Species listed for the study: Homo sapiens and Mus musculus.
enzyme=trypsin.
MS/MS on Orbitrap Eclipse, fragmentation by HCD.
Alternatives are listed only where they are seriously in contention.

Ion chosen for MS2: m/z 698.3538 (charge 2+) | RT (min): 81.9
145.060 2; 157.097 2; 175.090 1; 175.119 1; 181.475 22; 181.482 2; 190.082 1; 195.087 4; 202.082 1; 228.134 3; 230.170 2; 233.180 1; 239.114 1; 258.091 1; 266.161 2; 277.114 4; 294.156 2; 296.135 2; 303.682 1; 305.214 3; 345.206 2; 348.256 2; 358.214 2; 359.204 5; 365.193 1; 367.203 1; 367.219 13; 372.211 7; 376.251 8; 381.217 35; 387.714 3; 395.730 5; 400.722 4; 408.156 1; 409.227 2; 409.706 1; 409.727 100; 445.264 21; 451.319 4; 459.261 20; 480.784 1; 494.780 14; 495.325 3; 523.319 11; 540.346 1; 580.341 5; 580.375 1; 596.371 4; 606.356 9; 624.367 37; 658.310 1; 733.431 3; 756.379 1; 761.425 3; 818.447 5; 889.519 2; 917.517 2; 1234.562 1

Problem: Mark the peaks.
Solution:
* 190.082 = y3
* 277.114 = y4
* 408.156 = y5
* 376.251 = b1
* 523.319 = b2
* 624.367 = b3
* 761.425 = b4
* 818.447 = b5
* 917.517 = b6
* 459.261 = b6++
* 494.780 = b7++
* 606.356 = b3-H2O
* 348.256 = a1
* 495.325 = a2
* 596.371 = a3
* 733.431 = a4
* 889.519 = a6
* 202.082 = int. SGG
* 228.134 = int. GVA
* 294.156 = int. HGV
* 296.135 = int. THG
* 365.193 = int. HGVA
* 305.214 = whole tag

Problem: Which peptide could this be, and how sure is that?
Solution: [TMTpro]-AFTHGVAMSGGG [99%]

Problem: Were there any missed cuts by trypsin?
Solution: No site was missed.

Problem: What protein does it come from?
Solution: Gamma-adducin (Add3, Q9QYB5, Mus musculus), residues 343 to 354.

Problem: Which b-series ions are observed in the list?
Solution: b1, b2, b3, b4, b5, b6 and b7.